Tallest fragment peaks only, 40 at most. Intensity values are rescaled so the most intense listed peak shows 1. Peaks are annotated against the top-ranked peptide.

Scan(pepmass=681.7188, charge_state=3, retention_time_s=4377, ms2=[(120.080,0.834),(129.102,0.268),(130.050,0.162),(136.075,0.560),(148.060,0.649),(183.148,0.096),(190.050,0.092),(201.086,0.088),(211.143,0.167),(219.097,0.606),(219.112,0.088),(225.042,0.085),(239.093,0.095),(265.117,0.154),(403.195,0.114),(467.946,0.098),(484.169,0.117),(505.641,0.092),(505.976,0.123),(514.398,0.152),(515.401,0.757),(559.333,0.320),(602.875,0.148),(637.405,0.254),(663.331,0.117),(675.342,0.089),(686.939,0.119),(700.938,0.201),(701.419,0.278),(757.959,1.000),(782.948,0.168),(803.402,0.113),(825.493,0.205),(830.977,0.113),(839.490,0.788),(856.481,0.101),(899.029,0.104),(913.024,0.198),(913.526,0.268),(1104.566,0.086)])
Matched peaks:
* 148.060 = y(1) +E
* 219.097 = y(2) +A
* 211.143 = b(2) +IP
* 602.875 = b(11)^2+
* 700.938 = b(13)^2+ +PV
* 757.959 = b(14)^2+ +N
* 839.490 = b(15)^2+ +Y
* 913.024 = b(16)^2+ +F
* 130.050 = y(1)-H2O
* 201.086 = y(2)-H2O
* 830.977 = b(15)-NH3^2+
* 183.148 = a(2)
* 219.112 = int(FA)
* 120.080 = immonium F
* 136.075 = immonium Y
* 913.526 = b(16)^2+ M+1
First choice: IPVGKLVLNRNPVNYFAE (0.90)
PTMs: none | Calculated mass: 2042.1313 Da | Error: +1.6 ppm | Intensity explained: 59% | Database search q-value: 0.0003 | Measured neutral mass: 2042.135 Da | Order not shown by the fragments: I1-P2, V3-N11, P12-V13

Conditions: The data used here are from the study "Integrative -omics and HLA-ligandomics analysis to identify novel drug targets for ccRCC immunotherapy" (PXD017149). The biological source of the sample is Homo sapiens. Sample conditions: material: tumor tissue; clinical group: clear cell renal cell carcinoma; extract: HLA class II peptides (Tü39 and L243 immunoprecipitation). No protease digestion was performed before the peptides were measured. Acquired on LTQ Orbitrap with HCD.